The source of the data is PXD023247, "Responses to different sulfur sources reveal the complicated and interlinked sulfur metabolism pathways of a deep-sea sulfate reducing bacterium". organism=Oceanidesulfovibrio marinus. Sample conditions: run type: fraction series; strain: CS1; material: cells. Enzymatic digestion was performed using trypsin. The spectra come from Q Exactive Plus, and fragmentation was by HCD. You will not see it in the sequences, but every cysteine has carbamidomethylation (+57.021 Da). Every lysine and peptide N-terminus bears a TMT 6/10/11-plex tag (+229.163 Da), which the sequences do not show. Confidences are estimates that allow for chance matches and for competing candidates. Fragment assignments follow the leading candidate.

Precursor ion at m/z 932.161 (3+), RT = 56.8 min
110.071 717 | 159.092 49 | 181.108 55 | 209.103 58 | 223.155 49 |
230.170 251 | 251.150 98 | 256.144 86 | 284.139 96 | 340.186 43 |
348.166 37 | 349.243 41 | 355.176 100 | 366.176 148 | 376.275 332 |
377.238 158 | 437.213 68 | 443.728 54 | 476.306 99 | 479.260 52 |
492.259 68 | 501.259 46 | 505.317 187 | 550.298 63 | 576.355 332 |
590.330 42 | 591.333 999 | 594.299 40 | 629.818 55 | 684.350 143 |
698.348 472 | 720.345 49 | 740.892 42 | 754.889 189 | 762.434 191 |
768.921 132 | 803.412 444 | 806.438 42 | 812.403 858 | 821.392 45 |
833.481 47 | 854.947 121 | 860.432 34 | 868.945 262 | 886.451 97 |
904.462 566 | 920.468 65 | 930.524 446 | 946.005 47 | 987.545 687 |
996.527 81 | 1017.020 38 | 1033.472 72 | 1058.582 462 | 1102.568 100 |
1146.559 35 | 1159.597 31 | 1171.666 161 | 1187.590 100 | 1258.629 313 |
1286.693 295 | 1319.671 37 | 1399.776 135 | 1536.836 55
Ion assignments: b3 at 591.33; b12 2+ at 812.40; immonium H at 110.07; y7 at 987.55; b6 at 904.46; b10 2+ at 698.35; y8 at 1058.58; y6 at 930.52; b5 at 803.41; y1 at 376.28; y3 at 576.36; b9 at 1258.63; y10 at 1286.69; b13 2+ at 868.95; tag ion at 230.17; y4 at 762.43; b11 2+ at 754.89; y2 at 505.32; y9 at 1171.67; b1 at 377.24; int HLD at 366.18; y11 at 1399.78; y12 2+ at 768.92; int PWA at 355.18; b8 at 1187.59; y18 2+ at 1102.57; b2 at 476.31; int HL at 251.15; b6-H2O at 886.45; int PW at 284.14; int PW-CO at 256.14; y16 2+ at 996.53; int AHLD at 437.21; int AH at 209.10; y12 at 1536.84; int AH-CO at 181.11; int HLDI at 479.26; int HL-CO at 223.16; immonium W at 159.09; int PWAHLD at 720.35; y15 2+ at 946.01; a1 at 349.24; b17 2+ at 1017.02; a8 at 1159.60
Peptide call: FVDPDTPWAHLDIAGPAWAEK
Confidence: 99%
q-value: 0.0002 | Protein match: Probable cytosol aminopeptidase (pepA, A0ABX6NJZ2) | Organism: Oceanidesulfovibrio marinus